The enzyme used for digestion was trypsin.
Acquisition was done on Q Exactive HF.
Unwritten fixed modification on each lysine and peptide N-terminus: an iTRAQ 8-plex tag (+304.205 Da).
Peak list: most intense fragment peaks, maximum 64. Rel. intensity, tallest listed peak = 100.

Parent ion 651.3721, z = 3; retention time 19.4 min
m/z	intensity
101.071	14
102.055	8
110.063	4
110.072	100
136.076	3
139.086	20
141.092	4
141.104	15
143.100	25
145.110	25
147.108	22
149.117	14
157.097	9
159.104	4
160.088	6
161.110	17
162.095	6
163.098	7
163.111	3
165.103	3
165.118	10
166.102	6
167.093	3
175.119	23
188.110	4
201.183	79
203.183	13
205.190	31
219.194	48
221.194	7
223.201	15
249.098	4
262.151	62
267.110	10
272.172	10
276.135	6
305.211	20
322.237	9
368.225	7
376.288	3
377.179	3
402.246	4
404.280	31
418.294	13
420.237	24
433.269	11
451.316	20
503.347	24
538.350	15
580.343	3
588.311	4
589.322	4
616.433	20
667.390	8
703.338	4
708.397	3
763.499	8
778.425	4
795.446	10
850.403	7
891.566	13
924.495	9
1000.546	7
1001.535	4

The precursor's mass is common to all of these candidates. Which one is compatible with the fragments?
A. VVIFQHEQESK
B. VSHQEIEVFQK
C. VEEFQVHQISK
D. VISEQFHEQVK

A, sequence VVIFQHEQESK.

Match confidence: 99%
Labelled peaks: y1 +K 451.316 | y2 +S 538.350 | y3 +E 667.390 | y4 +Q 795.446 | y5 +E 924.495 | b1 +V 404.280 | b2 +V 503.347 | b3 +I 616.433 | b4 +F 763.499 | b5 +Q 891.566 | y4-NH3 778.425 | a1 376.288 | immonium Q 101.071 | immonium E 102.055 | immonium H 110.072 | cleaved tag 305.211